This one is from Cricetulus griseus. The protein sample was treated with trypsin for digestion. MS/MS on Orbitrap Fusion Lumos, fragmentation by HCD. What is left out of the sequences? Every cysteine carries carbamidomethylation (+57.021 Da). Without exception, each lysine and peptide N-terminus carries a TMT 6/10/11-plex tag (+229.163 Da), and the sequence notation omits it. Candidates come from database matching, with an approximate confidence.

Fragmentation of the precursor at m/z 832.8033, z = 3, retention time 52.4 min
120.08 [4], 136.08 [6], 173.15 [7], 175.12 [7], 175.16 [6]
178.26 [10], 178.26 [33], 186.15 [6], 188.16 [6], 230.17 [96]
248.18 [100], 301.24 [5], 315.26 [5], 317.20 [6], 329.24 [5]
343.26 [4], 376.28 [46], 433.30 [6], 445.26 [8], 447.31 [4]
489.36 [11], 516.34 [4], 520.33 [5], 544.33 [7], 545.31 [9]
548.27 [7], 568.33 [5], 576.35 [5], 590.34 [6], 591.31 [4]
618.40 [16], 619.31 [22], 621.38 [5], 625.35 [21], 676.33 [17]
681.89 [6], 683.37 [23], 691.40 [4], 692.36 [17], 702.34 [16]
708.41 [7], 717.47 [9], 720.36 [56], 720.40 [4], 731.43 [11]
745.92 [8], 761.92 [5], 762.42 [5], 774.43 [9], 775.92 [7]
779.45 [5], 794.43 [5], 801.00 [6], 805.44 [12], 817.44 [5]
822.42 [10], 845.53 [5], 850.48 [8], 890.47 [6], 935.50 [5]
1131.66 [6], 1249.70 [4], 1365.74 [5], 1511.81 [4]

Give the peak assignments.
imm. F: 120.08
intact tag: 230.17
y(1): 376.28
y(2): 433.30
y(3): 520.33
b(6)(2+): 568.33
y(4): 621.38
b(7)(2+): 625.35
b(8)(2+): 681.89
y(5): 708.41
b(9)(2+): 745.92
y(6)-NH3: 762.42
b(10)(2+): 774.43
y(6): 779.45
y(14)(2+): 805.44
y(7): 850.48
b(7): 1249.70

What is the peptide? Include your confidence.
NKGEFTNLQGVAASTSGK
Probability: 99%

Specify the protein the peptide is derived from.
Tripartite motif-containing protein 2 (Trim2, A0A8C2LP75), residues 515 to 532.

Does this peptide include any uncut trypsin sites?
Yes, 1: after K2.